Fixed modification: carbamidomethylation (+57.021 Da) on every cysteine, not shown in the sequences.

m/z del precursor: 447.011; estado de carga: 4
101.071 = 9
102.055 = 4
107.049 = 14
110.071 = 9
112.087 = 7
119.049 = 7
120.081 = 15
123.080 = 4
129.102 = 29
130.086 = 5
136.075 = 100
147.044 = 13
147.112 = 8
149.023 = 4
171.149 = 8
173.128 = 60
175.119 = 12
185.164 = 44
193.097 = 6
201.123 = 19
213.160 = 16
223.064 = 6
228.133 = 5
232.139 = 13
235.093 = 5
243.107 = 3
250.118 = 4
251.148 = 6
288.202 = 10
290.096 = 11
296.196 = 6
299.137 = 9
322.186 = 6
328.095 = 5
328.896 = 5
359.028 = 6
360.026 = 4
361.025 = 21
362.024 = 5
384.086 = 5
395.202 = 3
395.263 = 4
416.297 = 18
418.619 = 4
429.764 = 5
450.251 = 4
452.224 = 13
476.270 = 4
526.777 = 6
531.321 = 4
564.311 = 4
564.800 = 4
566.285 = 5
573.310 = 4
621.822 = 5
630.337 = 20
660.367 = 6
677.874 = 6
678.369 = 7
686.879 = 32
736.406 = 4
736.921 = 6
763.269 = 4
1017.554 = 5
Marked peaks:
147.112: y1 +K
416.297: y3 +LR
531.321: y4 +N[Deamidated]
660.367: y5 +E
1017.554: y8 +TQK
573.310: y9²⁺ +Q
630.337: y10²⁺ +N
686.879: y11²⁺ +I
736.406: y12²⁺ +V
213.160: b2 +VL
129.102: y1-H2O
130.086: y1-NH3
450.251: y7-NH3²⁺
564.311: y9-H2O²⁺
564.800: y9-NH3²⁺
621.822: y10-NH3²⁺
677.874: y11-H2O²⁺
678.369: y11-NH3²⁺
296.196: b3-H2O
395.263: b4-H2O
185.164: a2
101.071: Imm-Q
102.055: Imm-E
112.087: Imm-R-NH3
Rank 1: VLTVINQTQKEN[Deamidated]LRK, 99%
PTMs: deamidation on N12
Molecular formula: C77H137N23O25
Calculated monoisotopic mass: 1784.0156 Da
Explained intensity: 36%
Cleavages seen: 10 of 14
Protein: Large ribosomal subunit protein uL29 (RPL35, P42766)
Location: 57-71
Taxon: Homo sapiens
Measured neutral mass: 1784.015 Da

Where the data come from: Species: Homo sapiens. Sample conditions: strain: primary erythroid progenitor (CFU-E) cells; material: whole cell lysate; clinical group: healthy donor; treatment: unstimulated, growth factor deprived; method: label-free LC-MS/MS, Q Exactive. Proteins were subjected to digestion with trypsin. Fragmentation used: HCD.